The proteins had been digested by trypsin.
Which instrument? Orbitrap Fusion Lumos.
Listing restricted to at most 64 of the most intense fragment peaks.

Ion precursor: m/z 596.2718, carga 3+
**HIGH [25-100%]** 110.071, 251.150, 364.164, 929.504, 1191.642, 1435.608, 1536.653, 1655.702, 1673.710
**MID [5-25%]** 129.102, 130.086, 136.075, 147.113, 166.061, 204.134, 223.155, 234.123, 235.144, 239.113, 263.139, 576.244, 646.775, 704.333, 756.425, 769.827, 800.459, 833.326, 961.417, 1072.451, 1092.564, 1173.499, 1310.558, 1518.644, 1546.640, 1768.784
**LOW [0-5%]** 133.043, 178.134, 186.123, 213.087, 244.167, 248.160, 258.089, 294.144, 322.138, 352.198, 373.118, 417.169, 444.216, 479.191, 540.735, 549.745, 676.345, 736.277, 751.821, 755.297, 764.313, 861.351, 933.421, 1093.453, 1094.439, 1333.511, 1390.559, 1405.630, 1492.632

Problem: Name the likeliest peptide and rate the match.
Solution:
#1 IHTGERPYPC[Carbamidomethyl]PDC[Carbamidomethyl]GK	near certain

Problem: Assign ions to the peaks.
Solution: {"147.11": "y1+", "204.13": "y2+", "364.16": "y3+", "479.19": "y4+", "576.24": "y5+", "736.28": "y6+", "833.33": "y7+", "417.17": "y7++", "1093.45": "y9+", "1435.61": "y12+", "1536.65": "y13+", "1673.71": "y14+", "251.15": "b2+", "352.20": "b3+", "129.10": "y1-H2O+", "130.09": "y1-NH3+", "186.12": "y2-H2O+", "1518.64": "y13-H2O+", "1655.70": "y14-H2O+", "676.35": "b6-H2O+", "1405.63": "b12-H2O+", "223.16": "a2+", "213.09": "internal PD", "239.11": "internal HT", "258.09": "internal PC[Carbamidomethyl]", "373.12": "internal C[Carbamidomethyl]PD", "444.22": "internal TGER", "110.07": "Imm-H", "133.04": "Imm-C(cam)", "136.08": "Imm-Y"}

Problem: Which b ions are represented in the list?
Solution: b2 and b3.

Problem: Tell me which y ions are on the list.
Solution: y1, y2, y3, y4, y5, y6, y7, y9, y12, y13 and y14.

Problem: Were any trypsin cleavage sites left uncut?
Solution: There are none.